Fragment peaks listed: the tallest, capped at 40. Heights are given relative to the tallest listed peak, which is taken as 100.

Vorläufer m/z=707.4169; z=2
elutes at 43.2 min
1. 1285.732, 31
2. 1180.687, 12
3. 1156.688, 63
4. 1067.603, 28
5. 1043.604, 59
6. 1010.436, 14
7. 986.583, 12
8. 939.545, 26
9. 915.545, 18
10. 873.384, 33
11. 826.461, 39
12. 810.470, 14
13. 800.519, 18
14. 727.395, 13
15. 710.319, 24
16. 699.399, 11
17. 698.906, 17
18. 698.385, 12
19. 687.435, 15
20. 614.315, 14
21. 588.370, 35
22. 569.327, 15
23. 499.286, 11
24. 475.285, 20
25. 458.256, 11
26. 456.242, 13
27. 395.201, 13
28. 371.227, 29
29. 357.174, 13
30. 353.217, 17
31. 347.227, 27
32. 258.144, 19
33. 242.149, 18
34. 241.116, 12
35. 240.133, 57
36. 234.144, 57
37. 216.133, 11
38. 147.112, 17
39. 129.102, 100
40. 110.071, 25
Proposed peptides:
#1 KEIGADLVLQISK	0.99
Mods: none; Elemental formula: C63H112N16O20; Precursor mass error: -3.3 ppm; Matched intensity: 83%; Backbone bonds with an ion: 12 of 12; Neutral mass: 1412.819 Da; Order not fixed by the main ion series: none
Explained peaks:
y1-H2O: 129.10
y1: 147.11
y2-H2O: 216.13
y2: 234.14
b2-H2O: 240.13
b2-NH3: 241.12
int LQ: 242.15
b2: 258.14
y3: 347.23
b3-H2O: 353.22
int IGAD: 357.17
b3: 371.23
y4-NH3: 458.26
y4: 475.29
b5: 499.29
y5: 588.37
b6: 614.32
y6: 687.44
prec-NH3++: 698.91
a7: 699.40
b7: 727.40
y7: 800.52
b8: 826.46
y8: 915.55
b9: 939.55
y9: 986.58
y10: 1043.60
b10: 1067.60
y11: 1156.69
b11: 1180.69
y12: 1285.73

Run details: The sample is from Homo sapiens. Frag. method: HCD.